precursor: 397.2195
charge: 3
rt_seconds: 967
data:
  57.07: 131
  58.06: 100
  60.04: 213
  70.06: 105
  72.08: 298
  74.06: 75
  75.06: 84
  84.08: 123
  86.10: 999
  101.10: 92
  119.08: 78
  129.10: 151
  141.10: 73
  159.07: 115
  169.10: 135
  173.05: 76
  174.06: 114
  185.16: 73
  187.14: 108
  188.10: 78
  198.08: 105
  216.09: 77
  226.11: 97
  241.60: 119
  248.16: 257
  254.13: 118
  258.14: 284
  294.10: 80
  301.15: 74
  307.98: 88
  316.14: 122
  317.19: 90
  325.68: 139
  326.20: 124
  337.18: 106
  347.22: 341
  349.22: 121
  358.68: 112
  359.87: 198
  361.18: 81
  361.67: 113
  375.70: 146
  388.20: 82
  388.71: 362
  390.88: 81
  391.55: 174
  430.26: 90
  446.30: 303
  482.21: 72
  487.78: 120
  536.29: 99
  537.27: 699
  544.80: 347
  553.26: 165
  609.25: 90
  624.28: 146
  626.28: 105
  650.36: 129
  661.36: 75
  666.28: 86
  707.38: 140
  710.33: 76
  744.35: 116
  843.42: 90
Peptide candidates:
1. TNDKGDLVVTK 99%
Formula: C50H88N14O19 | Precursor mass error: +1.4 ppm | Matched intensity: 37% | Bond coverage: 7 of 10 | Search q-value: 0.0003 | Protein match: Imidazole glycerol phosphate synthase hisHF (L484_008077, W9R2X5) | Position in protein: 399-409 | Residues the ladder does not order: K4-D6, T10-K11
Marked peaks:
72.08 → imm. V
86.10 → imm. L/I
188.10 → a2
198.08 → b2-H2O
248.16 → y2
301.15 → internal DKG
316.14 → b6++
347.22 → y3
391.55 → precursor-NH3+++
430.26 → y8++
446.30 → y4
487.78 → y9++
536.29 → y10-NH3++
544.80 → y10++
744.35 → b7
843.42 → b8

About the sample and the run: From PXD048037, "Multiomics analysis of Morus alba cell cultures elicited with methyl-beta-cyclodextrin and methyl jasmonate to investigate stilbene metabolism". Material from Morus alba was analysed. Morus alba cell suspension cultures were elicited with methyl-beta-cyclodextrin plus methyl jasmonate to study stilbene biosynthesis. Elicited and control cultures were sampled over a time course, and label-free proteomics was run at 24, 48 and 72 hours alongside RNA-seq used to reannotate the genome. The sample: material: suspension culture cells; extract: total protein, phenol extraction, tryptic digest. The proteins had been digested by trypsin. The instrument was 6550 iFunnel Q-TOF LC/MS, and the fragmentation method was CID.